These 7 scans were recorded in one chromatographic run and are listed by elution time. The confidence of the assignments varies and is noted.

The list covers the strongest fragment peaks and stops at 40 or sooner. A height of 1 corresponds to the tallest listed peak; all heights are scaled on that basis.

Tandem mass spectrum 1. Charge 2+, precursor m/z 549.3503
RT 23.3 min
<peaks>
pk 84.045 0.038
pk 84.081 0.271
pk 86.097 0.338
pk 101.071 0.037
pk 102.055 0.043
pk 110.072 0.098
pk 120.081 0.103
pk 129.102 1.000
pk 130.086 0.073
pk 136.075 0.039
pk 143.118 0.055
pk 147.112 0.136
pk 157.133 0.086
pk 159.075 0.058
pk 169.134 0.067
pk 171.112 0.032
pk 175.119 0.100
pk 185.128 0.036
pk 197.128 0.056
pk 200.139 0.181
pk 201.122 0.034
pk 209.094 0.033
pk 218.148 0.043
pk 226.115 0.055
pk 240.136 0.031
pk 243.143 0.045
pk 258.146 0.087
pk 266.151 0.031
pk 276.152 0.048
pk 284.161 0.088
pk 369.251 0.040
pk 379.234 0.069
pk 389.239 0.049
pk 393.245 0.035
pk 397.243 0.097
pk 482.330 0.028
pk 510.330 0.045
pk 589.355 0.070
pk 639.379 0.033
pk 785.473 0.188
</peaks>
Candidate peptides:
1. IAKPVSLLEK [very strong, 99%]
Modified residues: none
Theoretical neutral mass: 1096.6856 Da
Backbone bonds with an ion: 6 of 9
From protein: Myc box-dependent-interacting protein 1 (Bin1, O08539)
Precursor neutral mass: 1096.686 Da
What each peak is: y1 147.112, y2 276.152, y3 389.239, y5 589.355, y7 785.473, y7++ 393.245, b2 185.128, y1-H2O 129.102, y1-NH3 130.086, y2-H2O 258.146, a2 157.133, PVS-H2O internal 266.151, PVS internal 284.161, PVSL internal 397.243, PVSLL internal 510.330, Imm-E-H2O 84.045, Imm-K-NH3 84.081, Imm-L/I 86.097, Imm-E 102.055

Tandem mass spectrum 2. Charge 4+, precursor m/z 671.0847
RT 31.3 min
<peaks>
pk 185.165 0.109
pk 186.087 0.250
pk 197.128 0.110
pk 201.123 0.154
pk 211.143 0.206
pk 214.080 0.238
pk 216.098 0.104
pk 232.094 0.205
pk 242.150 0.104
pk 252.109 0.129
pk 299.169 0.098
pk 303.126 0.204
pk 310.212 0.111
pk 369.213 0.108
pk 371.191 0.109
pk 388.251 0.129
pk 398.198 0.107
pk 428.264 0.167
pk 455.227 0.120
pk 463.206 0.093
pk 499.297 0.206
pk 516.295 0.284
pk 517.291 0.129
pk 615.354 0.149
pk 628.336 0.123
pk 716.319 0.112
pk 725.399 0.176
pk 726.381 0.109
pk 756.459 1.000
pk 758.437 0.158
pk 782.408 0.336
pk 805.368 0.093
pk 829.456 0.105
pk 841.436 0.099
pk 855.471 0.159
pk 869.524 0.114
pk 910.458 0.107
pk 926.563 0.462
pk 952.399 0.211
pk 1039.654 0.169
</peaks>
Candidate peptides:
1. HNPGGPSSAM(+15.99)PLVLSYFQGPEAGPVR [strong, 90%]
Modified residues: oxidation on M10
Theoretical neutral mass: 2680.3068 Da
Backbone bonds with an ion: 10 of 25
From protein: Retinol-binding protein 3 (Rbp3, P49194)
Precursor neutral mass: 2680.310 Da
What each peak is: y4 428.264, y5 499.297, y6 628.336, y7 725.399, y8 782.408, y9 910.458, b2 252.109, b5 463.206, b9 805.368, b10 952.399, b8-H2O 716.319, PLV internal 310.212

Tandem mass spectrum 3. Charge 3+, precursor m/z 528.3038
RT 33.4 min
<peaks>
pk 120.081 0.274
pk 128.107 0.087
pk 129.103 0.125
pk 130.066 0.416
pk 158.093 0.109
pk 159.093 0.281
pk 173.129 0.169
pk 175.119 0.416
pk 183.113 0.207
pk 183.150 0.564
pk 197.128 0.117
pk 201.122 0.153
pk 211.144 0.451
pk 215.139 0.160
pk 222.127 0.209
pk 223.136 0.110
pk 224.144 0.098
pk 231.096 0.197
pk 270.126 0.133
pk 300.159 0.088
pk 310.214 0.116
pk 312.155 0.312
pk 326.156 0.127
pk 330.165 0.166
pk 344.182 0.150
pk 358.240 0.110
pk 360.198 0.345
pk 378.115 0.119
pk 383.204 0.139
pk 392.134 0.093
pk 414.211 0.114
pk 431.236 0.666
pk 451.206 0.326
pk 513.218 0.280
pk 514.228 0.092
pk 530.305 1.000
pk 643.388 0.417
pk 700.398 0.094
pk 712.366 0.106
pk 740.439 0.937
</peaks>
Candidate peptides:
1. VTEIWTLPLVAGQR [very strong, 99%]
Modified residues: none
Theoretical neutral mass: 1581.8879 Da
Backbone bonds with an ion: 8 of 13
From protein: Retinol-binding protein 3 (Rbp3, P49194)
Precursor neutral mass: 1581.890 Da
What each peak is: y1 175.119, y3 360.198, y4 431.236, y5 530.305, y6 643.388, y7 740.439, b2 201.122, b3 330.165, y1-NH3 158.093, y4-NH3 414.211, b2-H2O 183.113, b3-H2O 312.155, b6-H2O 712.366, a2 173.129, LP-CO internal 183.150, TL-H2O internal 197.128, LP internal 211.144, TL internal 215.139, TE internal 231.096, PLV internal 310.214, TEI internal 344.182, Imm-W 159.093

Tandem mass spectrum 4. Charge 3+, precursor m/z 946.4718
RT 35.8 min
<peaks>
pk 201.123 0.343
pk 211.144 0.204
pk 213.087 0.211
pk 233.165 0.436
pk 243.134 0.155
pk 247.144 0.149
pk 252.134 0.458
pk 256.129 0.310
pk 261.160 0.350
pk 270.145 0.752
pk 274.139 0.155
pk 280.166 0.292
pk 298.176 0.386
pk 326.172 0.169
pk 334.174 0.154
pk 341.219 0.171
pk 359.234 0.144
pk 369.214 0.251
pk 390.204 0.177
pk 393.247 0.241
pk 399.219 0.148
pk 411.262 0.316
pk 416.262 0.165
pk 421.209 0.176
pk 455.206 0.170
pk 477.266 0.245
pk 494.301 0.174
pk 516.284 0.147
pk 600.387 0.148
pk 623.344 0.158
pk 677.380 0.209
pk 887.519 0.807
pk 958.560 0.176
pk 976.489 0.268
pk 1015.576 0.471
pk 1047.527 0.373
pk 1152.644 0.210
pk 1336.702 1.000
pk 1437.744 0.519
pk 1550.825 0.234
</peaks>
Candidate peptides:
1. VEQFAYGVPDLELTDIAC(+57.02)SEALLQR [weak, 60%]
Precursor neutral mass: 2836.394 Da
What each peak is: y3 416.262, y5 600.387, y8 976.489, y9 1047.527, a2 201.123
Looks chimeric with: LSSVFIETPISLITPSHGAPLSLGSSVK/3 at m/z 946.53, with y5 477.266, y7 677.380, y9 887.519, y10 958.560, y11 1015.576, y12 1152.644

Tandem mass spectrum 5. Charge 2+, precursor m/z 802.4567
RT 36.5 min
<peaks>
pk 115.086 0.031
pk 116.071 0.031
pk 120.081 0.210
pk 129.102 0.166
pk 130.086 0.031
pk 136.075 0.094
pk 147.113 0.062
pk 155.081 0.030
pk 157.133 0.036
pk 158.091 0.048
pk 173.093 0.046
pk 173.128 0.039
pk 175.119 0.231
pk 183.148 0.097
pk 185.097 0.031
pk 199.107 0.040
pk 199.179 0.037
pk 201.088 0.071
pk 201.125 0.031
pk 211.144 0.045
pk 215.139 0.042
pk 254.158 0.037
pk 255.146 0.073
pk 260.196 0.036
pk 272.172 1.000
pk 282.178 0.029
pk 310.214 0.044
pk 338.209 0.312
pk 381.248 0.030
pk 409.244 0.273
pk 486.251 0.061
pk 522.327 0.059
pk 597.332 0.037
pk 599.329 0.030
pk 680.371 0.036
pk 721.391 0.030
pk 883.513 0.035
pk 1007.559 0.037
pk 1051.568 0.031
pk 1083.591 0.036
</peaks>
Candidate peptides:
1. (-17.03)-QLLAILKEDLPDPR [strong, 90%]
Modified residues: cyclisation to pyroglutamate on the N-terminus
Theoretical neutral mass: 1602.8981 Da
Backbone bonds with an ion: 6 of 13
From protein: Cone cGMP-specific 3',5'-cyclic phosphodiesterase subunit alpha' (Pde6c, Q91ZQ1)
Precursor neutral mass: 1602.899 Da
What each peak is: y1 175.119, y2 272.172, y5 597.332, b3 338.209, b4 409.244, b5 522.327, b9 1007.559, y1-NH3 158.091, y2-NH3 255.146, a3 310.214, a4 381.248, LP-CO internal 183.148, LP internal 211.144

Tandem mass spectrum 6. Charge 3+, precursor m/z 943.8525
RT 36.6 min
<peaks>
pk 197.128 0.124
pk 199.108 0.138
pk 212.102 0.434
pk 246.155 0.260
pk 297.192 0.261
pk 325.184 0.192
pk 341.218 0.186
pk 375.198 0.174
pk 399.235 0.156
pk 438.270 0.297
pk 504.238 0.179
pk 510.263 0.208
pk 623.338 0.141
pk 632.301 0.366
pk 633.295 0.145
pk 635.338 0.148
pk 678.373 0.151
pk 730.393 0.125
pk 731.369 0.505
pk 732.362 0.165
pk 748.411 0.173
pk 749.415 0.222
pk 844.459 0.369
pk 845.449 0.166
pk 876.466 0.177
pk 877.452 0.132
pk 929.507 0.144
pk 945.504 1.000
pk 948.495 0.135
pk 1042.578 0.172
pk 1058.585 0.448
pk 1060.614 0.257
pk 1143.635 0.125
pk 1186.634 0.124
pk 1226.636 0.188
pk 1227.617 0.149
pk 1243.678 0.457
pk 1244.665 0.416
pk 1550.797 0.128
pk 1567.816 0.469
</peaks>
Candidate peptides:
1. TPPPELLQALTTPGGLGQLTLVQEEAR [very strong, 99%]
Modified residues: none
Theoretical neutral mass: 2828.5284 Da
Backbone bonds with an ion: 16 of 26
From protein: Huntingtin (Htt, P42859)
Precursor neutral mass: 2828.536 Da
What each peak is: y2 246.155, y3 375.198, y4 504.238, y5 632.301, y6 731.369, y7 844.459, y8 945.504, y9 1058.585, y10 1186.634, y11 1243.678, y15 1567.816, b2 199.108, b6 635.338, b7 748.411, b8 876.466, b10 1060.614, y11-NH3 1226.636, y15-NH3 1550.797, b9-H2O 929.507, b10-H2O 1042.578, b11-H2O 1143.635, b12-H2O 1244.665, PGG internal 212.102, PGGL internal 325.184, LVQ internal 341.218, PGGLGQ internal 510.263

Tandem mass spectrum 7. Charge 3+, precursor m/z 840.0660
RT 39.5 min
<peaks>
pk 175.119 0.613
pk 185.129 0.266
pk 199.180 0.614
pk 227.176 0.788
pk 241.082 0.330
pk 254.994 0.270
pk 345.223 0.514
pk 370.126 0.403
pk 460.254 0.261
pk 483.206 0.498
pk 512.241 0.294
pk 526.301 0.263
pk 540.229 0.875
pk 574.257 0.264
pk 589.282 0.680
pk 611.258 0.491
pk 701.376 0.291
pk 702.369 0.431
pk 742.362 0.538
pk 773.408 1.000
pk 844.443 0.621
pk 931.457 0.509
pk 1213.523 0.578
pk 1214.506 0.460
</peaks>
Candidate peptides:
1. (-17.03)-QEELGAMVDKEMAATSAAIEDAVR [very strong, 99%]
Modified residues: cyclisation to pyroglutamate on the N-terminus
Theoretical neutral mass: 2517.1727 Da
Backbone bonds with an ion: 13 of 23
From protein: Huntingtin-interacting protein 1-related protein (Hip1r, Q9JKY5)
Precursor neutral mass: 2517.176 Da
What each peak is: y1 175.119, y3 345.223, y4 460.254, y5 589.282, y6 702.369, y7 773.408, y8 844.443, b2 241.082, b3 370.126, b4 483.206, b5 540.229, b6 611.258, b11 1213.523, AI internal 185.129

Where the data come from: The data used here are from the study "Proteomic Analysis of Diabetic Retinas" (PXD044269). Organism of origin: Mus musculus. Experimental condition: strain: C57BL/6J; material: retina; extract: global proteome (no glycan enrichment). The protein sample was treated with trypsin for digestion. The peptide ions were fragmented by HCD; the mass spectrometer was LTQ Orbitrap Velos.